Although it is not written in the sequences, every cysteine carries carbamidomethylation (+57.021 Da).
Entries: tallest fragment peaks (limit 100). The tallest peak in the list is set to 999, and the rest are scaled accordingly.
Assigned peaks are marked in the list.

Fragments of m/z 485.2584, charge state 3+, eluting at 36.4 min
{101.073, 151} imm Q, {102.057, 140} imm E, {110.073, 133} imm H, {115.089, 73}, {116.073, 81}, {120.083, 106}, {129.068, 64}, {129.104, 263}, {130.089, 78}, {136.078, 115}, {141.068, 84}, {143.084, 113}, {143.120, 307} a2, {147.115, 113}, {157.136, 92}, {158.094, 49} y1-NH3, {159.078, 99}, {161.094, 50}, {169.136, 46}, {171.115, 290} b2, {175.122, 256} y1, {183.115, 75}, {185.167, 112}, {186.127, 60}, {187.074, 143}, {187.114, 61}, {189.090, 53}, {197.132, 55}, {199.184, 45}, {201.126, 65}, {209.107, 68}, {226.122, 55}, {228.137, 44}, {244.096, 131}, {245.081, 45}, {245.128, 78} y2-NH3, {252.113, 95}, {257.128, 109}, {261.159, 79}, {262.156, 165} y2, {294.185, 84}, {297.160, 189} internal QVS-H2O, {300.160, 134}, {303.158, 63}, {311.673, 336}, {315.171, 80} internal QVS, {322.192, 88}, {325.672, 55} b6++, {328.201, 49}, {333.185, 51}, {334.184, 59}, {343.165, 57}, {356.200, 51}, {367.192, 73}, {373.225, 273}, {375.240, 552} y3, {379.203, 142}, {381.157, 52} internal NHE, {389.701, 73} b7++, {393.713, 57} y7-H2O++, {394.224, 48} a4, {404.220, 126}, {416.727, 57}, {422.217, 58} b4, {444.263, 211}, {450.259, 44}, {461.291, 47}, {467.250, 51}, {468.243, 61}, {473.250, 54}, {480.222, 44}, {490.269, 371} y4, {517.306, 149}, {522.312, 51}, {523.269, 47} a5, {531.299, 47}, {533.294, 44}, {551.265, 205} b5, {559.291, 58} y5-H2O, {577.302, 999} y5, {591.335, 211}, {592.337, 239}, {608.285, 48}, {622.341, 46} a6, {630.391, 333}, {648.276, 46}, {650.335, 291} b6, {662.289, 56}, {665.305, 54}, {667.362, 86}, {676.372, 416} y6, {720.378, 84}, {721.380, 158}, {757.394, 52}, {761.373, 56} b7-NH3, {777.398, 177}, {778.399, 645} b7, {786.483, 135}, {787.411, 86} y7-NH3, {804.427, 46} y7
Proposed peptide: GLNHEVQVSDLSR [0.99]
Modifications: none | Elemental formula: C60H100N20O22 | Calculated mass: 1452.7321 Da | Precursor mass error: +14.6 ppm | Intensity explained: 47% | Bonds covered: 10 of 12 | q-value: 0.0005 | Protein match: HPr kinase/phosphorylase (hprK, A0A2X0QPX5) | Protein positions: 25-37 | Taxon: Brochothrix thermosphacta | Observed mass: 1452.753 Da

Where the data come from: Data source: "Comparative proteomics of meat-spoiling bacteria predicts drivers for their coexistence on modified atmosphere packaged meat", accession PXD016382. Cleaved with trypsin. Fragmentation: HCD; instrument: Q Exactive HF-X.